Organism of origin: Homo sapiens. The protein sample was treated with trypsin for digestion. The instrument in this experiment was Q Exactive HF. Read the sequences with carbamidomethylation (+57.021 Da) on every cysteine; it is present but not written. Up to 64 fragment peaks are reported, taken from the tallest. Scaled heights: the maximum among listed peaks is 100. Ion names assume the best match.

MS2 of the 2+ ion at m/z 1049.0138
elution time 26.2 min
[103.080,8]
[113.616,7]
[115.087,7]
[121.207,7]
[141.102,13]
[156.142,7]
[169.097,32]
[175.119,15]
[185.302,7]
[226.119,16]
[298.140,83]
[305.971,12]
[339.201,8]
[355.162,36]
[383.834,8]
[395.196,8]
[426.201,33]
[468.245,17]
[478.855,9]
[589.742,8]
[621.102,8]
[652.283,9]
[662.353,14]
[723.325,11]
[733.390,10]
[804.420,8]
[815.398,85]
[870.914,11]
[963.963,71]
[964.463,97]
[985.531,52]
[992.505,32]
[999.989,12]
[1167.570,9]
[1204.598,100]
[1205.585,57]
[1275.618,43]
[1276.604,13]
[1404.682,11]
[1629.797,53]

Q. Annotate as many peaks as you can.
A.
  141.102 internal-AP-CO
  169.097 internal-AP
  175.119 y1
  226.119 internal-PQ
  298.140 internal-PAE
  339.201 b4
  355.162 internal-EPQ
  468.245 b5
  662.353 y7
  733.390 y8
  804.420 y9
  815.398 y17^2+
  870.914 y18-H2O^2+
  963.963 y20^2+
  964.463 y20^2+ iso1
  992.505 y11
  1204.598 y13
  1275.618 y14
  1404.682 y15
  1629.797 y17

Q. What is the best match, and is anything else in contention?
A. VAPAEPQEAPDSTAAGGSASKR
Confidence: 99%
Runners-up: none

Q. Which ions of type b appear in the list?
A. b4 and b5.

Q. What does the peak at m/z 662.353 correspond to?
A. m/z 662.353 is assigned as y7, that is, the last 7 residues (GGSASKR), charge 1+.

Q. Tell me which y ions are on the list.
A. y1, y7, y8, y9, y11, y13, y14, y15, y17 and y20.